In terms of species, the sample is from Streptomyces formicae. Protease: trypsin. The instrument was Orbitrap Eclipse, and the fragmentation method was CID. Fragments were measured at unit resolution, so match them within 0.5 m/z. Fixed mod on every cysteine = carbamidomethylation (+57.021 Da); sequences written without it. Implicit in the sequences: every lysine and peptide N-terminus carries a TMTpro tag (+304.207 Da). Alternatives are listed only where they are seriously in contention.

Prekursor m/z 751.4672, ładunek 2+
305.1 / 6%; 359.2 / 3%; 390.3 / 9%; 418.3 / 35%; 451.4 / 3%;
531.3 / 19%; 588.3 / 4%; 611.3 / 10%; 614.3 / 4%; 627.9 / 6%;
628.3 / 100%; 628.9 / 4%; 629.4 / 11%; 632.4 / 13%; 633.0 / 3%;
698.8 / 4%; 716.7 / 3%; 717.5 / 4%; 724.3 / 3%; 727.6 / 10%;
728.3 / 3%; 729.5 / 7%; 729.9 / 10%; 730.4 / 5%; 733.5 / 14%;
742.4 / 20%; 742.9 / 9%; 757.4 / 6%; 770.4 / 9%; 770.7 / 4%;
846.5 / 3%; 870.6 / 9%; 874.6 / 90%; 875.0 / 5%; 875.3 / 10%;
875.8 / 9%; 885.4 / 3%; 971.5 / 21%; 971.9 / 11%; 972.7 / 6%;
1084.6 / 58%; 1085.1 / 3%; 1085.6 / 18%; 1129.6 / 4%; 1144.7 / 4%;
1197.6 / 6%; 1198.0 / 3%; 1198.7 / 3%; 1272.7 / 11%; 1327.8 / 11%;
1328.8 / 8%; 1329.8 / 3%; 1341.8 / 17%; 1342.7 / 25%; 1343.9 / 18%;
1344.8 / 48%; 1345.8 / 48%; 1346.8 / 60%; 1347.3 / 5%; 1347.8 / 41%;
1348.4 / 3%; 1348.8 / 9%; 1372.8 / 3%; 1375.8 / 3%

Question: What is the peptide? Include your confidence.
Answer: {"LLTLEPGTVVR": "99%"}

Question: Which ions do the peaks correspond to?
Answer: 628.3 [y6], 874.6 [b5], 1084.6 [y10], 418.3 [b1], 971.5 [y9], 742.4 [precursor-18^2+], 531.3 [y5 or b2], 632.4 [b3], 1327.8 [b10], 727.6 [b4-18], 611.3 [y6-17], 390.3 [a1], 870.6 [y8], 1328.8 [b10 13C], 757.4 [y7], 614.3 [b3-18], 1129.6 [b8], 717.5 [a4], 846.5 [a5]

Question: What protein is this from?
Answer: Hydrolase in cluster with formaldehyde/S-nitrosomycothiol reductase MscR (KY5_7791, A0A291QM78), residues 187 to 197.

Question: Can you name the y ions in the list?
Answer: y6, y7, y8, y9 and y10.

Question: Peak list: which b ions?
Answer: b1, b3, b5, b8 and b10.